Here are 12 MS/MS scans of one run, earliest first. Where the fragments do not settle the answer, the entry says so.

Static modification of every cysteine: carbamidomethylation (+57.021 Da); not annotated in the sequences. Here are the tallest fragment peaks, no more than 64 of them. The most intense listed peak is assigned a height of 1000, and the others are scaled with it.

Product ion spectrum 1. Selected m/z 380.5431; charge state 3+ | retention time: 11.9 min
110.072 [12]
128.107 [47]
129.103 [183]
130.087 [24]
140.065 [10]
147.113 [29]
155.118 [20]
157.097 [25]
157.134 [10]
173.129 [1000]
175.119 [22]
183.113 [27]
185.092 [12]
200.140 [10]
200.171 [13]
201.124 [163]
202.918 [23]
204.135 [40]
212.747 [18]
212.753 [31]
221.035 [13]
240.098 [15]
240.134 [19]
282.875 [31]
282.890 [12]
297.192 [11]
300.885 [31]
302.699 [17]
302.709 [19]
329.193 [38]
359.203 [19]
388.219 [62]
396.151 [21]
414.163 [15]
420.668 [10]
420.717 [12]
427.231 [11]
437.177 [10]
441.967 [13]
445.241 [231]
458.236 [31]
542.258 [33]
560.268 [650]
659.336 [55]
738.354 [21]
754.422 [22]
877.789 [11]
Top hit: [Acetyl]-SQKPAKEGPR
Conf.: probable, 90%
Backbone bonds with an ion: 4 of 9; Protein: Myelin-associated oligodendrocyte basic protein (MOBP, Q13875); Measured neutral mass: 1138.607 Da
Peak identities:
  175.119 y1
  185.092 b3-NH3²⁺
  240.098 b2-H2O
  329.193 y3
  458.236 y4
  754.422 y7

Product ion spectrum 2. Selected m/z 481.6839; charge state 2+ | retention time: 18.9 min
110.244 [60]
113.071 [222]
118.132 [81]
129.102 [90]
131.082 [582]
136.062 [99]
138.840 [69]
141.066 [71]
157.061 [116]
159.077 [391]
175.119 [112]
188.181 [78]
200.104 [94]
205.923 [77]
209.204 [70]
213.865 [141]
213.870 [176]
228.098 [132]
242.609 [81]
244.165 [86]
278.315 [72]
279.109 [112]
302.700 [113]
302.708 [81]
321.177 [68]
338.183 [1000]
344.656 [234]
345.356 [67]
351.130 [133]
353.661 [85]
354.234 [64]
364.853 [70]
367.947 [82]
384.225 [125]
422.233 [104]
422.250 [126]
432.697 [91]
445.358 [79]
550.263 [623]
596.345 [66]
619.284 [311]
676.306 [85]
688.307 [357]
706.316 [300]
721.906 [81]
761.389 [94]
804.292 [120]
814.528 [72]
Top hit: GTSS[Phospho]PDYR
Conf.: probable, 95%
Backbone bonds with an ion: 4 of 7; Protein: TBC1 domain family member 9B (TBC1D9B, Q66K14); Measured neutral mass: 961.353 Da
Peak identities:
  131.082 a2
  141.066 b2-H2O
  159.077 b2
  175.119 y1
  228.098 b3-H2O
  338.183 y2
  353.661 y6-H3PO4²⁺
  432.697 parent-H3PO4²⁺
  550.263 y4
  619.284 y5-H3PO4
  706.316 y6-H3PO4
  804.292 y6

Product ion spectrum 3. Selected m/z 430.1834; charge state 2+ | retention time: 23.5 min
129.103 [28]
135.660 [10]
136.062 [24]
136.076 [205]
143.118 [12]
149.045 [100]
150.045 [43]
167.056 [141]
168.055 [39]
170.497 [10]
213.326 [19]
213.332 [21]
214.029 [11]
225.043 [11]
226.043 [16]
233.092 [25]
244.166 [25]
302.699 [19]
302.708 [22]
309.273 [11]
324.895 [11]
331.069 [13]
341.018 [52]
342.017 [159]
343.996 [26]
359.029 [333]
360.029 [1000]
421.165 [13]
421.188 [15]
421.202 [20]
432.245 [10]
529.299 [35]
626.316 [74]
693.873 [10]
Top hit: YS[Phospho]PTSPK
Conf.: probable, 90%
Backbone bonds with an ion: 3 of 6; Protein: DNA-directed RNA polymerase II subunit RPB1 (POLR2A, P24928); Measured neutral mass: 858.352 Da
Peak identities:
  129.103 y1-H2O
  136.076 Imm-Y
  233.092 b2-H3PO4
  244.166 y2
  331.069 b2
  432.245 y4
  529.299 y5

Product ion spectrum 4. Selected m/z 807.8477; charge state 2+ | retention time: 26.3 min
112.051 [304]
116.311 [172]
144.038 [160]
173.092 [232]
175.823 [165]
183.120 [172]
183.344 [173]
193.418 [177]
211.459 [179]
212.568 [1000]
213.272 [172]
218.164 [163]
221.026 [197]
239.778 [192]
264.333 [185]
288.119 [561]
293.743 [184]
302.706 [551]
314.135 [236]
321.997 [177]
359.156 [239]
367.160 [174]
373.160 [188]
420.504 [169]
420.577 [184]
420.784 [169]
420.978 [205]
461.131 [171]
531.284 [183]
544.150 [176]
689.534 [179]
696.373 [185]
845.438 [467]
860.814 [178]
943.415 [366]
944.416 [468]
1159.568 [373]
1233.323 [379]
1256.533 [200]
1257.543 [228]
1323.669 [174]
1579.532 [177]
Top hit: TADAPSEPAAS[Phospho]PHQR
Conf.: probable, 90%
Backbone bonds with an ion: 4 of 14; Protein: Protein FAM171A1 (FAM171A1, Q5VUB5); Measured neutral mass: 1613.681 Da
Peak identities:
  173.092 b2
  288.119 b3
  359.156 b4
  845.438 y8-H3PO4
  943.415 y8
  1256.533 y11
  1257.543 y11 M+1

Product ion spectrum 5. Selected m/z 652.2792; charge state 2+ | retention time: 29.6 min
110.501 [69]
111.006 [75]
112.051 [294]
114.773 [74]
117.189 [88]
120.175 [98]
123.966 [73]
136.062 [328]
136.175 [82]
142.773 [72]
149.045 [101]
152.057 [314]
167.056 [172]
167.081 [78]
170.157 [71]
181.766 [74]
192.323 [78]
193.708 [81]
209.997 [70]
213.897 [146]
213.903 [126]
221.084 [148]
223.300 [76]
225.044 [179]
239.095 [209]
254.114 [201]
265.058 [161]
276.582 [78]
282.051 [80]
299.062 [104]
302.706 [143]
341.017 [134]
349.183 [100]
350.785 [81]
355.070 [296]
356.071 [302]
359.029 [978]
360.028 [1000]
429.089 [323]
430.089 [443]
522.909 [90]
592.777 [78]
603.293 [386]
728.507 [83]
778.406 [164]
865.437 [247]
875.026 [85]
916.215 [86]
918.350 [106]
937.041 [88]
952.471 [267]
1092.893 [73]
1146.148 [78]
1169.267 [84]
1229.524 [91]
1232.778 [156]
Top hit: S[Phospho]PSSSTGSIASSR
Conf.: probable, 90%
Backbone bonds with an ion: 5 of 12; Protein: Disintegrin and metalloproteinase domain-containing protein 22 (ADAM22, Q9P0K1); Measured neutral mass: 1302.544 Da
Peak identities:
  167.081 b2-H3PO4
  254.114 b3-H3PO4
  265.058 b2
  349.183 y3
  603.293 parent-H3PO4²⁺
  778.406 y8
  865.437 y9
  952.471 y10

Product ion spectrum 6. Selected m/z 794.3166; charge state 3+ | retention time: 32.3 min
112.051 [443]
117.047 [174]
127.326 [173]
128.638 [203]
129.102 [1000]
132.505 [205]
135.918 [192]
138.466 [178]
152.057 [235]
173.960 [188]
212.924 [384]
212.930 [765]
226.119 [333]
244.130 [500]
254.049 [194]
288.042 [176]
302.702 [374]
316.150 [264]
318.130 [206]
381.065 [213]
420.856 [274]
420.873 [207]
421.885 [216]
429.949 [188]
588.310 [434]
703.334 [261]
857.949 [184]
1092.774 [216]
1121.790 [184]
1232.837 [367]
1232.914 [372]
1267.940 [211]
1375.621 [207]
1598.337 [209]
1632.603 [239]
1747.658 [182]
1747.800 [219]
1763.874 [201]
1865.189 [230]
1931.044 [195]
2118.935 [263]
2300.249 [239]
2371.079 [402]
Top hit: KDPEDTAS[Phospho]KAES[Phospho]VCDGQAGQK
Conf.: possible, 40%
Alternative assignments: KDPEDT[Phospho]ASKAES[Phospho]VCDGQAGQK [unlikely, 15%]
Measured neutral mass: 2379.928 Da
Peak identities for the first candidate:
  129.102 y1-H2O
  226.119 b2-H2O
  244.130 b2
  588.310 y6
  703.334 y7

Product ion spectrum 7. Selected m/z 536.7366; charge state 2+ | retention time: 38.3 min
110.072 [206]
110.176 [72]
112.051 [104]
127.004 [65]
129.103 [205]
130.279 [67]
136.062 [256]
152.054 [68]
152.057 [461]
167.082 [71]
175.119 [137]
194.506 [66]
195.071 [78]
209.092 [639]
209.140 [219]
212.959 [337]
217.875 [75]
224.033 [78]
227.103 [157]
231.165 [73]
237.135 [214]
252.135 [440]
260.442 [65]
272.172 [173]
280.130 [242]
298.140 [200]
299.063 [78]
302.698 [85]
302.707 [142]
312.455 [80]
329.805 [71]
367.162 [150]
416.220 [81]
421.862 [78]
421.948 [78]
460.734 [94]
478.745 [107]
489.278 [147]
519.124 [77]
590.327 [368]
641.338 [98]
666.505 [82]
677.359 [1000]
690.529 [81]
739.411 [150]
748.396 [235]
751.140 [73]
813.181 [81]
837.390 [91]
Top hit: [Acetyl]-TT[Phospho]ASTSQVR
Conf.: likely, 70%
Alternative assignments: [Acetyl]-T[Phospho]TASTSQVR [unlikely, 30%]
Protein: Ferritin heavy chain (FTH1, P02794); Measured neutral mass: 1071.459 Da
Peak identities for the first candidate:
  175.119 y1
  227.103 b2-H3PO4
  298.140 b3-H3PO4
  416.220 y8-H3PO4²⁺
  489.278 y4
  590.327 y5
  677.359 y6
  748.396 y7

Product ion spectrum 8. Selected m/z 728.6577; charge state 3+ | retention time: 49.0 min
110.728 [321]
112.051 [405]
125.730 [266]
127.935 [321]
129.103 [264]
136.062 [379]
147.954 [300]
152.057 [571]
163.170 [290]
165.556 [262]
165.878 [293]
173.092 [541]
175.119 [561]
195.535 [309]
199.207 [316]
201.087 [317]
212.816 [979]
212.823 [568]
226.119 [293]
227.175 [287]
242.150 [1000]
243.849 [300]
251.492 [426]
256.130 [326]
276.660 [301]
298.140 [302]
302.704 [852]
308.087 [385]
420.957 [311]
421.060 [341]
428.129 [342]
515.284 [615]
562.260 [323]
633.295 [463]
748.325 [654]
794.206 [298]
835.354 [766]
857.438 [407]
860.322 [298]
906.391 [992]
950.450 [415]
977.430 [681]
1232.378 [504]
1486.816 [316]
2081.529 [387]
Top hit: IQAAAST[Phospho]PTNATAASDANTGDR
Conf.: possible, 40%
Alternative assignments: IQAAAS[Phospho]TPTNATAASDANTGDR [unlikely, 30%]; IQAAASTPT[Phospho]NATAASDANTGDR [unlikely, 10%]; IQAAASTPTNAT[Phospho]AASDANTGDR [unlikely, 10%]
Protein: Glycogen synthase kinase-3 beta (GSK3B, P49841); Measured neutral mass: 2182.951 Da
Peak identities for the first candidate:
  175.119 y1
  242.150 b2
  562.260 y5
  633.295 y6
  748.325 y7
  835.354 y8
  906.391 y9
  977.430 y10

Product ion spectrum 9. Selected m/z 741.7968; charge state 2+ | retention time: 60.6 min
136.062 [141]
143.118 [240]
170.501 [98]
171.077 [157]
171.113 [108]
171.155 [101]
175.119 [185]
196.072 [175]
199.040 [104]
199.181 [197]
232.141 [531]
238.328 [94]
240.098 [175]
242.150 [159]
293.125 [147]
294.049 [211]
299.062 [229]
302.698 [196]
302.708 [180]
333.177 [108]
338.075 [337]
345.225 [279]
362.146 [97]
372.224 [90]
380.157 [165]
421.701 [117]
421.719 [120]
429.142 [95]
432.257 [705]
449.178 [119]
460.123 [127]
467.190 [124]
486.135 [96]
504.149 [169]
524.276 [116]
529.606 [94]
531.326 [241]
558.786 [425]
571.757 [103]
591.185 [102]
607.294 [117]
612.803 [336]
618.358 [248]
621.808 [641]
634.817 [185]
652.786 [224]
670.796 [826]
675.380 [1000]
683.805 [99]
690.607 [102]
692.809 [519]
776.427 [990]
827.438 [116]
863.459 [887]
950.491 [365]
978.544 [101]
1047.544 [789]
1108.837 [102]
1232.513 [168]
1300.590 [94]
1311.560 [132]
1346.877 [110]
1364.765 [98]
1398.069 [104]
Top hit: TS[Phospho]S[Phospho]PSSTGSVSLGR
Conf.: likely, 75%
Alternative assignments: T[Phospho]SS[Phospho]PSSTGSVSLGR [unlikely, 25%]
Protein: Actin-binding LIM protein 2 (ABLIM2, Q6H8Q1); Measured neutral mass: 1481.579 Da
Peak identities for the first candidate:
  143.118 internal LG-CO
  171.077 b2-H3PO4
  171.113 internal LG
  175.119 y1
  232.141 y2
  338.075 b3-H3PO4
  345.225 y3
  432.257 y4
  524.276 y11²⁺
  531.326 y5
  558.786 y12-H3PO4²⁺
  618.358 y6
  675.380 y7
  692.809 parent-H3PO4²⁺
  776.427 y8
  863.459 y9
  950.491 y10
  1047.544 y11

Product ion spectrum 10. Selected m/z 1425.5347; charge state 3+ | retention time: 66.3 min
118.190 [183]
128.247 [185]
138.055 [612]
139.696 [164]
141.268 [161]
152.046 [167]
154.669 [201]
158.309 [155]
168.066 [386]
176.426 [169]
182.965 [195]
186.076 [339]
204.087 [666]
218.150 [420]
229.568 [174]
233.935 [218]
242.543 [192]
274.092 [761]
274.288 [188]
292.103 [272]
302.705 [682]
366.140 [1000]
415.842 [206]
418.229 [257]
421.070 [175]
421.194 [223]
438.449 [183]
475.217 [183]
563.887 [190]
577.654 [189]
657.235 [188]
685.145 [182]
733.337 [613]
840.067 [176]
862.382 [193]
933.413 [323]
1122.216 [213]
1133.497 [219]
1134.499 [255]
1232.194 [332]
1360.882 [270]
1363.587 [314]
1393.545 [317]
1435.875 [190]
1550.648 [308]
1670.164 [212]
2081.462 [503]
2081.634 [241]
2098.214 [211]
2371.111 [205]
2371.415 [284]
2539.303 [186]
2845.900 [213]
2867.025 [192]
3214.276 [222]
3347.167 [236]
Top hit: S[Phospho]DQAEEGGSEKEGSS[Phospho]EKEEGEQEEGETEAEAEGEEAEAK
Conf.: unlikely, 20%
Alternative assignments: S[Phospho]DQAEEGGSEKEGS[Phospho]SEKEEGEQEEGETEAEAEGEEAEAK [unlikely, 15%]; S[Phospho]DQAEEGGS[Phospho]EKEGSSEKEEGEQEEGETEAEAEGEEAEAK [unlikely, 15%]
Measured neutral mass: 4273.582 Da
Peak identities for the first candidate:
  218.150 y2
  418.229 y4
  733.337 y7
  862.382 y8
  933.413 y9
  1133.497 y11
  1134.499 y11 M+1
  1363.587 y13
  1393.545 y25-H2O²⁺

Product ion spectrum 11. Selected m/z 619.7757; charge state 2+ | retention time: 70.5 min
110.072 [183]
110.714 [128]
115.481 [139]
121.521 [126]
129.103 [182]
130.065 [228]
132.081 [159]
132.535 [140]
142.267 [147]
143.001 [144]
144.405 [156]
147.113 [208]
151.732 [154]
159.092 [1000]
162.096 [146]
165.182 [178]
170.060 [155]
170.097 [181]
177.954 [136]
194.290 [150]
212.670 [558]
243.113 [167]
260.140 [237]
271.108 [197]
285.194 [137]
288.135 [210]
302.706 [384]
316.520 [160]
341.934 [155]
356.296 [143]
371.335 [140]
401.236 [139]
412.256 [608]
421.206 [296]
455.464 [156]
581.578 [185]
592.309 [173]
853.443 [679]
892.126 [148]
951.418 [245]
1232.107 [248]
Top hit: WTDGSLS[Phospho]PPAK
Conf.: likely, 65%
Alternative assignments: WTDGS[Phospho]LSPPAK [unlikely, 25%]
Protein: Rho guanine nucleotide exchange factor 11 (ARHGEF11, O15085); Measured neutral mass: 1237.537 Da
Peak identities for the first candidate:
  129.103 y1-H2O
  147.113 y1
  159.092 Imm-W
  260.140 a2
  288.135 b2
  412.256 y4
  853.443 y9-H3PO4
  951.418 y9

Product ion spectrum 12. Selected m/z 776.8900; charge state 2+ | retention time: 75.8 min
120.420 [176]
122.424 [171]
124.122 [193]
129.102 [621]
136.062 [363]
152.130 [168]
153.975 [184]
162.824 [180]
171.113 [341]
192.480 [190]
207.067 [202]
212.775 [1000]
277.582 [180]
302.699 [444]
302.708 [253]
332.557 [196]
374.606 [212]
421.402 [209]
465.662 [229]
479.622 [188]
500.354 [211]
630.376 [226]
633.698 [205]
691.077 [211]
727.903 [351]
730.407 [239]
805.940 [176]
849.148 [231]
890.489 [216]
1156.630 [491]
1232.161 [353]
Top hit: KTS[Phospho]GNQDEILVIR
Conf.: possible, 50%
Alternative assignments: KT[Phospho]SGNQDEILVIR [unlikely, 10%]
Measured neutral mass: 1551.765 Da
Peak identities for the first candidate:
  500.354 y4
  727.903 parent-H3PO4²⁺
  1156.630 y10

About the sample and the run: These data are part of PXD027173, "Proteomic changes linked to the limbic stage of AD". Sample from Homo sapiens. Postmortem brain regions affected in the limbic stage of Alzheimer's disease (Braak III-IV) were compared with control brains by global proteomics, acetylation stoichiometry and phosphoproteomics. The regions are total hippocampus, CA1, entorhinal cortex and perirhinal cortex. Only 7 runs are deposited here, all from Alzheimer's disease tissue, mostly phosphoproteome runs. Recorded for this sample: material: brain tissue, CA1 field of hippocampus; clinical group: Alzheimer's disease (Braak stage III-IV); extract: Fe(III)-IMAC phosphopeptide enrichment. Digestion: trypsin. Fragmentation by HCD; spectra measured on Q Exactive HF.